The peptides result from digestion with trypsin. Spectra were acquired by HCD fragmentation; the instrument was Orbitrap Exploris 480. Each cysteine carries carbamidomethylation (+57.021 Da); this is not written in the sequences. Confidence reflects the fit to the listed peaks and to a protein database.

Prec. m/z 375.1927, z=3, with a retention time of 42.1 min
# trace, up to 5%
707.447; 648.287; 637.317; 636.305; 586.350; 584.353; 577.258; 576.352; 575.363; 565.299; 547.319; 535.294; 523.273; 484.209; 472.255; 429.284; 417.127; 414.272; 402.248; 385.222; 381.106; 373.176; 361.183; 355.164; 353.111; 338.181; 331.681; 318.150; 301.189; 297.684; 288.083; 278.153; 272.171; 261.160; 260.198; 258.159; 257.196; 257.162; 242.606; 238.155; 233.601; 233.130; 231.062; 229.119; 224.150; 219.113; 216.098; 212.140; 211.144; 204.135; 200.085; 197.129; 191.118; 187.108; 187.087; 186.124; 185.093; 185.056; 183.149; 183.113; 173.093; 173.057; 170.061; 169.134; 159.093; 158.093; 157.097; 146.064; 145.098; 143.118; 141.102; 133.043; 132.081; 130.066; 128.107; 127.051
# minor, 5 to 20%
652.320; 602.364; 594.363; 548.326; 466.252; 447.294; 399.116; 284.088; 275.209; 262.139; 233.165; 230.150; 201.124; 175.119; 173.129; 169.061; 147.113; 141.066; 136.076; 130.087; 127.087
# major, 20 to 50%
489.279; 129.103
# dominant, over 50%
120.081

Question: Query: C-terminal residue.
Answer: Lysine, symbol K.

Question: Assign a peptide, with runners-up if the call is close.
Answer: EGDDIFATKK
ID confidence: 99%

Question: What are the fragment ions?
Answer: 147.113 -> y1, 275.209 -> y2, 447.294 -> y4, 224.150 -> y4 2+, 594.363 -> y5, 297.684 -> y5 2+, 707.447 -> y6, 417.127 -> b4, 129.103 -> y1-H2O, 130.087 -> y1-NH3, 257.196 -> y2-H2O, 429.284 -> y4-H2O, 576.352 -> y5-H2O, 169.061 -> b2-H2O, 284.088 -> b3-H2O, 399.116 -> b4-H2O, 288.083 -> int. GDD, 301.189 -> int. ATK, 120.081 -> immonium F